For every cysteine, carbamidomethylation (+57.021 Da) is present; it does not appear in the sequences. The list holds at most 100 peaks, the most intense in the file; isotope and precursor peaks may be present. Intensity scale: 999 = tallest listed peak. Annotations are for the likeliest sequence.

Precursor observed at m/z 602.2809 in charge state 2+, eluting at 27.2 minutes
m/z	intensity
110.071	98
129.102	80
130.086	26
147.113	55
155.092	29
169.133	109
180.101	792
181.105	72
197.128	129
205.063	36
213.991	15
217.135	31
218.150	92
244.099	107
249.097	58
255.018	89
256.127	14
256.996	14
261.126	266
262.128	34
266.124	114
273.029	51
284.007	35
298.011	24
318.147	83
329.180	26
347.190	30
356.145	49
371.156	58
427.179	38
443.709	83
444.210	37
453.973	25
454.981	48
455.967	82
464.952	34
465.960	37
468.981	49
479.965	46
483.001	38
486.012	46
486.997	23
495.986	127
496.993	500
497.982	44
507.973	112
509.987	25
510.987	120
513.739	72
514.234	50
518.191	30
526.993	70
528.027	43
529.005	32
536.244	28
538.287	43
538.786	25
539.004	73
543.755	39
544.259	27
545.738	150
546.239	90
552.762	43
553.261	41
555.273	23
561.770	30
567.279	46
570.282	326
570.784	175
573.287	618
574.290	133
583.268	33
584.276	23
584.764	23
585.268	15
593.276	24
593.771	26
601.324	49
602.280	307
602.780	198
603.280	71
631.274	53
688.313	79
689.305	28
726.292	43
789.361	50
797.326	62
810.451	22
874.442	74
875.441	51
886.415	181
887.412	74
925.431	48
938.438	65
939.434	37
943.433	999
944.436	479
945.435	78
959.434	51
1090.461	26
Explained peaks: 147.113 -> y1, 218.150 -> y2, 347.190 -> y3, 573.287 -> y5, 688.313 -> y6, 789.361 -> y7, 886.415 -> y8, 443.709 -> y8^2, 943.433 -> y9, 1090.461 -> y10, 545.738 -> y10^2, 261.126 -> b2, 318.147 -> b3, 631.274 -> b6, 129.102 -> y1-H2O, 130.086 -> y1-NH3, 329.180 -> y3-H2O, 555.273 -> y5-H2O, 925.431 -> y9-H2O, 513.739 -> y10-CH4SO^2, 197.128 -> b2-CH4SO, 567.279 -> b6-CH4SO, 603.280 -> a6, 570.282 -> prec-CH4SO^2, 593.276 -> prec-H2O^2, 593.771 -> prec-NH3^2, 602.280 -> prec^2, 256.127 -> internal GPT, 356.145 -> internal PEE, 371.156 -> internal GPTD, 427.179 -> internal PEEA, 262.128 -> b2 M+1, 444.210 -> y8^2 M+1, 546.239 -> y10^2 M+1, 570.784 -> prec-CH4SO^2 M+1, 574.290 -> y5 M+1, 602.780 -> prec^2 M+1, 887.412 -> y8 M+1, 944.436 -> y9 M+1, 945.435 -> y9 M+2
Top hit: LM[Oxidation]GPTDPEEAK 99%
Modified residues: oxidation on M2; Formula: C50H82N12O20S; Calculated monoisotopic mass: 1202.5489 Da; Backbone bonds with an ion: 9 of 10; Observed mass: 1202.547 Da

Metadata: The sample was obtained from Homo sapiens. Protease for the digest: trypsin. Note that fragmentation was by HCD.